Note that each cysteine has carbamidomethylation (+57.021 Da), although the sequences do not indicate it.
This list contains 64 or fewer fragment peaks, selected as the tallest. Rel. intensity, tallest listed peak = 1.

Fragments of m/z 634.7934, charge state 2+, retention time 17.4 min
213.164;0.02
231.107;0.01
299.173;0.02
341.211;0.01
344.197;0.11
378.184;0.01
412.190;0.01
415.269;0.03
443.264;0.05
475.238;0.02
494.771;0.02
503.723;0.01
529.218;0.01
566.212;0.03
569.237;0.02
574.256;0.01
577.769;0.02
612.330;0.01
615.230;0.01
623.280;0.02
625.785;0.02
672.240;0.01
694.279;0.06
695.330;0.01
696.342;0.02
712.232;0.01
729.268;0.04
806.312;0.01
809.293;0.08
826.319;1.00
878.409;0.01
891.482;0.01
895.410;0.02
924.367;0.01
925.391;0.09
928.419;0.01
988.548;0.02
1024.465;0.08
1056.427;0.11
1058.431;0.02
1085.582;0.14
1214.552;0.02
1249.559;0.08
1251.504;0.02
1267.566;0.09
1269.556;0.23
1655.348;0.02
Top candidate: LVMVPGGGHCGAN, 0.99
Modified residues: only the fixed ones | Chemical formula: C52H85N17O16S2 | Calculated monoisotopic mass: 1267.5802 Da | Precursor mass error: -6.2 ppm | Intensity explained: 59% | Protein: Carboxylic ester hydrolase (PDIGIT_LOCUS9791, A0A9W4UKR8) | Location: 442-454 | Protein's organism: Periconia digitata | Observed mass: 1267.572 Da | Order taken from the database: L1-V2, G8-N13
Fragment matches: {"b3": 344.197, "a4": 415.269, "b4": 443.264, "internal PGGGHC": 566.212, "y6": 615.230, "prec-H2O++": 625.785, "y7": 672.240, "y8-NH3": 712.232, "y8": 729.268, "y9-NH3": 809.293, "y9": 826.319, "y10": 925.391, "y11": 1056.427}

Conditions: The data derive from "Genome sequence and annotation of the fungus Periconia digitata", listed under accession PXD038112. Species sampled: Periconia digitata. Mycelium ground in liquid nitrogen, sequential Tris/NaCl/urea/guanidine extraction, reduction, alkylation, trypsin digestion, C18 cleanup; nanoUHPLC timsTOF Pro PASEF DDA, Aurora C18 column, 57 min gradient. Conditions of this sample: strain: Y3 (CNCM I-4278); material: mycelium. The proteins had been digested by trypsin. MS instrument: timsTOF Pro.